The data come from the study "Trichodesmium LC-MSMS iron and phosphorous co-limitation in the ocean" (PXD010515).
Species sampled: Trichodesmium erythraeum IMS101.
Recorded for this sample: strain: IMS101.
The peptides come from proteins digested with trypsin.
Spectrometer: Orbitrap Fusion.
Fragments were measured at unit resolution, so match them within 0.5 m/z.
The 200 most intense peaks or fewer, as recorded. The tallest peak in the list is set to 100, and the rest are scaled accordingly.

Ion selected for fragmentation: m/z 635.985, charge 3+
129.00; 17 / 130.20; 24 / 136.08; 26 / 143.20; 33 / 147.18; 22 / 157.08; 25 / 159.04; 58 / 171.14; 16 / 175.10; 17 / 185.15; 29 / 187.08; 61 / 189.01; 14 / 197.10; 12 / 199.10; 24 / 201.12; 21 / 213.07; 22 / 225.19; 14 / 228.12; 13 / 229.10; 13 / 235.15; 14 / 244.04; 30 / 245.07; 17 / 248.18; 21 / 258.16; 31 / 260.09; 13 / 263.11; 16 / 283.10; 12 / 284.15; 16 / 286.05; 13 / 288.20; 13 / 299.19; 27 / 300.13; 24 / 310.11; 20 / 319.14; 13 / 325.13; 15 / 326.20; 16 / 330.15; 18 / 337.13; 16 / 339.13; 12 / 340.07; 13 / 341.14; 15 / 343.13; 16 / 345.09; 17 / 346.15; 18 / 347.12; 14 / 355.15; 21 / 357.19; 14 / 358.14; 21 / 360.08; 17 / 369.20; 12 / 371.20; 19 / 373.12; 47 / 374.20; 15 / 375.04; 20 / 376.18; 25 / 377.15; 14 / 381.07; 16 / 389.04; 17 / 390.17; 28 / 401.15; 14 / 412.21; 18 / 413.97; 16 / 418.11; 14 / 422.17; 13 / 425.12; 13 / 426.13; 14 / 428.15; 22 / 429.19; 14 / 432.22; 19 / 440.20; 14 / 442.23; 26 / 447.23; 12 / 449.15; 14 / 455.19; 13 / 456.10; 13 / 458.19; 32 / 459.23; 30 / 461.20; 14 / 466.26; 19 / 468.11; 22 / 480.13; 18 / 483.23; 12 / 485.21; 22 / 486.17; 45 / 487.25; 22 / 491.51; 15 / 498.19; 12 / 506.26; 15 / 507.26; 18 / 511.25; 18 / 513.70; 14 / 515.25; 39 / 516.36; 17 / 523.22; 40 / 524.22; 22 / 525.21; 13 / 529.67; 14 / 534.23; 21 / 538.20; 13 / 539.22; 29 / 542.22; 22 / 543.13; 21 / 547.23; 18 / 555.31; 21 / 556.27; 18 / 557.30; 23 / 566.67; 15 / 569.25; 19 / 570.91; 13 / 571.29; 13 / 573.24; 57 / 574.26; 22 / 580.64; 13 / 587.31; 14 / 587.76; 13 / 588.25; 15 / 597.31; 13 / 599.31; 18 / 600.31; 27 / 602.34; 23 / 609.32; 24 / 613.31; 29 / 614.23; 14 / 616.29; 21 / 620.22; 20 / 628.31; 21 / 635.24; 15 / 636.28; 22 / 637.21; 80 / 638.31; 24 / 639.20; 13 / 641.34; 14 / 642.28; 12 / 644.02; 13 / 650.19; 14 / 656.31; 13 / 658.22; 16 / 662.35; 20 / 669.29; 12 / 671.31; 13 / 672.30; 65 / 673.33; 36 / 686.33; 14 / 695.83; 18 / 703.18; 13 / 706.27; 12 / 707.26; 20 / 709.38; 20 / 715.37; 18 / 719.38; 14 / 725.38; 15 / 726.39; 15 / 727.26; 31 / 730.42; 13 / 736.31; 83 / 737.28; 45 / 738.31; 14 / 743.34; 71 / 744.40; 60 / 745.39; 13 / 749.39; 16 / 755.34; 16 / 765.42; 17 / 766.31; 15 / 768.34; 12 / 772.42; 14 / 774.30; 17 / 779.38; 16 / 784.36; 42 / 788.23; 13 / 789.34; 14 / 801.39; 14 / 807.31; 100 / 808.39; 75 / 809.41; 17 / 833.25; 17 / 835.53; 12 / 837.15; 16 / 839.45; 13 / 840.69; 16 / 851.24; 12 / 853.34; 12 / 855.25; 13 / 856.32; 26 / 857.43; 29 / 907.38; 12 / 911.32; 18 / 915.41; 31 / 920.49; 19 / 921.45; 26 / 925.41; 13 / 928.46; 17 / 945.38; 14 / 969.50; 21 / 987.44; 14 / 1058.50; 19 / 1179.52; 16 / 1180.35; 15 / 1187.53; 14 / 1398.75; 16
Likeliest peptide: DAGEIIQGMAIAVNM[Oxidation]GATK (confidence 99%)
PTMs: oxidation on M15 | Monoisotopic mass: 1904.9336 Da | Intensity explained: 18% | Cleavages seen: 15 of 18 | Protein: Glutathione reductase (Tery_4747, Q10VM1) | Organism: Trichodesmium erythraeum | Neutral mass: 1904.933 Da | Order not fixed by the main ion series: D1-A2, V13-N14, T18-K19
Peak identities: 159.04 -> a2; 187.08 -> b2; 244.04 -> b3; 248.18 -> y2; 319.14 -> y3; 373.12 -> b4; 374.20 -> b4 iso1; 376.18 -> y4; 458.19 -> b9++; 486.17 -> b5; 523.22 -> y5; 599.31 -> b6; 727.26 -> b7; 736.31 -> y7; 737.28 -> y7 iso1; 784.36 -> b8; 807.31 -> y8; 915.41 -> b9; 920.49 -> y9; 1179.52 -> y12